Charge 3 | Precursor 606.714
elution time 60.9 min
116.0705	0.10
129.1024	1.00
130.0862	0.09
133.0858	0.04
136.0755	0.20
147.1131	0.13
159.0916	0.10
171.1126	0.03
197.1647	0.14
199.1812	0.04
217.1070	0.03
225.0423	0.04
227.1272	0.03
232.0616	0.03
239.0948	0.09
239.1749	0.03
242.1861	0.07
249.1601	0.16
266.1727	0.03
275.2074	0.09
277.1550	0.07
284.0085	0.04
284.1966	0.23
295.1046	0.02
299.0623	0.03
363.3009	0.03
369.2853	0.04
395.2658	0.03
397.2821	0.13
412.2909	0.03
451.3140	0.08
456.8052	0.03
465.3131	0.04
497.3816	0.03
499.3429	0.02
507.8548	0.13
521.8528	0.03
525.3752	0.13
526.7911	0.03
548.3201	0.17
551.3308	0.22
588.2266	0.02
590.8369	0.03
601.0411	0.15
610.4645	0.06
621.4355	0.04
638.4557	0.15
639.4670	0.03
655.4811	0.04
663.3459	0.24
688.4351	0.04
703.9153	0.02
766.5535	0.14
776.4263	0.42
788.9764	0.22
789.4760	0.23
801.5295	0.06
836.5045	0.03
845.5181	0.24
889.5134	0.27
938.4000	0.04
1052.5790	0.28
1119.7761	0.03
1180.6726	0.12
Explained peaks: 147.11 -> y1 +K, 275.21 -> y2 +K, 548.32 -> y4 +SW, 663.35 -> y5 +D, 776.43 -> y6 +L, 889.51 -> y7 +I, 1052.58 -> y8 +Y, 526.79 -> y8++, 1180.67 -> y9 +K, 590.84 -> y9++, 788.98 -> y13++, 845.52 -> y14++ +L, 242.19 -> b2 +KL, 412.29 -> b4 +GL, 525.38 -> b5 +L, 638.46 -> b6 +L, 766.55 -> b7 +K, 465.31 -> b8++ +Y, 521.85 -> b9++ +I, 836.50 -> b14++, 129.10 -> y1-H2O, 130.09 -> y1-NH3, 395.27 -> b4-NH3, 621.44 -> b6-NH3, 497.38 -> a5, 610.46 -> a6, 601.04 -> precursor-NH3+++, 171.11 -> internal LG, 249.16 -> internal YI-CO, 277.16 -> internal YI, 284.20 -> internal LGL, 397.28 -> internal LGLL, 136.08 -> immonium Y, 159.09 -> immonium W, 789.48 -> y13++ 13C
Leading candidate: KLGLLLKYILDSWKK
Probability: 0.99
Mods: none; Explained intensity: 78%; Cleavages seen: 12 of 14; Taxon: Homo sapiens; Measured neutral mass: 1817.120 Da; Residues whose order the peaks leave open: G3-L4, S12-W13

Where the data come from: Organism: Homo sapiens. Protein digestion was performed with trypsin. Spectra were acquired by HCD fragmentation.